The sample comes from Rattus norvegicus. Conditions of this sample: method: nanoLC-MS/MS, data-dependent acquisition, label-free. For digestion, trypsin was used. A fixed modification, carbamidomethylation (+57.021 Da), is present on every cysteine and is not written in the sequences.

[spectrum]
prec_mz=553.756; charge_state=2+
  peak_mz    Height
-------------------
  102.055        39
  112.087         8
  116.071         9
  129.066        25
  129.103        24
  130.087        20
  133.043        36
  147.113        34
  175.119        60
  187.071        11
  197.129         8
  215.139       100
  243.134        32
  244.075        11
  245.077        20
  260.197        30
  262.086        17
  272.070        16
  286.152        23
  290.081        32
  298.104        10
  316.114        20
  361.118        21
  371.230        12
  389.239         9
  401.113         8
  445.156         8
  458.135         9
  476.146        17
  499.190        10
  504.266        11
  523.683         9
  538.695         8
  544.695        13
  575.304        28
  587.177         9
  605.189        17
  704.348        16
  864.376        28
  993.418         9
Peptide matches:
1. LECEAN(+0.98)EIK	firm, 99%
Modified residues: deamidation on N6; Formula: C45H75N11O19S; Matched intensity: 61%; Backbone bonds with an ion: 8 of 8; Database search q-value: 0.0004; Residues the ladder does not order: none
Fragment matches:
147.113  y1
260.197  y2
389.239  y3
504.266  y4
575.304  y5
704.348  y6
864.376  y7
993.418  y8
243.134  b2
129.103  y1-18
130.087  y1-17
371.230  y3-18
215.139  a2
298.104  int EAN(+0.98)-18
316.114  int EAN(+0.98)
361.118  int CEA
445.156  int EAN(+0.98)E
476.146  int CEAN(+0.98)
102.055  immonium E
133.043  immonium C(cam)